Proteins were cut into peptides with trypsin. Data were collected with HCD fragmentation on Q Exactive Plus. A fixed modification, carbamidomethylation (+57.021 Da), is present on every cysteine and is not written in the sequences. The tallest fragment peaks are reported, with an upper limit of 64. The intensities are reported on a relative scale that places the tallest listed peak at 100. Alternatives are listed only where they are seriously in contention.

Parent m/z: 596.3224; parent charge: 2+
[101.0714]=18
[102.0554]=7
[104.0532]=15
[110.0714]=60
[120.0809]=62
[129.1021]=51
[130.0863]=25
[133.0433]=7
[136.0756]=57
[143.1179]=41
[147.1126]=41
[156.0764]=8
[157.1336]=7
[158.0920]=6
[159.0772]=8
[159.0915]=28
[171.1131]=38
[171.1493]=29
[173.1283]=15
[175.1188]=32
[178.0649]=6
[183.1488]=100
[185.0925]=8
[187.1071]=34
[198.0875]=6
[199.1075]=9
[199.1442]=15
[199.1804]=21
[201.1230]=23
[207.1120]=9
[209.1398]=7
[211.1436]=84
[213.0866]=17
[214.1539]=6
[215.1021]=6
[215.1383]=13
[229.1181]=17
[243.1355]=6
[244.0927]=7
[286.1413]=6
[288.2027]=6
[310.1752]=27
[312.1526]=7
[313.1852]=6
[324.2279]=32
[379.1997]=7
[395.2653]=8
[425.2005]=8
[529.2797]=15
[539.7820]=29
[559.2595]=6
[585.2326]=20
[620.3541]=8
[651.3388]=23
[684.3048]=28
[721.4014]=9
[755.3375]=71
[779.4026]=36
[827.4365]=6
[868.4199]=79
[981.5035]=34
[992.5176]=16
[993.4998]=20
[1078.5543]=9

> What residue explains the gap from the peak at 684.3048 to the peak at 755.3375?
Difference 71.0327, in line with alanine (A) (residue mass 71.0371).

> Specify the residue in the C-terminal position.
The residue is lysine (K).

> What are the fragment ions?
| m/z | ion |
|---|---|
| 147.1126 | y1 +K |
| 310.1752 | y2 +Y |
| 425.2005 | y3 +D |
| 585.2326 | y4 +C |
| 684.3048 | y5 +V |
| 755.3375 | y6 +A |
| 868.4199 | y7 +L |
| 981.5035 | y8 +L |
| 1078.5543 | y9 +P |
| 539.7820 | y9++ |
| 211.1436 | b2 +LP |
| 324.2279 | b3 +L |
| 129.1021 | y1-H2O |
| 130.0863 | y1-NH3 |
| 183.1488 | a2 |
| 143.1179 | AV-CO internal |
| 171.1131 | AV internal |
| 395.2653 | PLLA internal |
| 133.0433 | imm(C(cam)) |
| 136.0756 | imm(Y) |

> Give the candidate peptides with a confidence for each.
LPLLAVCDYK (90%)

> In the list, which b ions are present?
b2 and b3.

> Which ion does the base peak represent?
m/z 183.1488 = a2; the first 2 residues (LP), charge 1+, minus CO.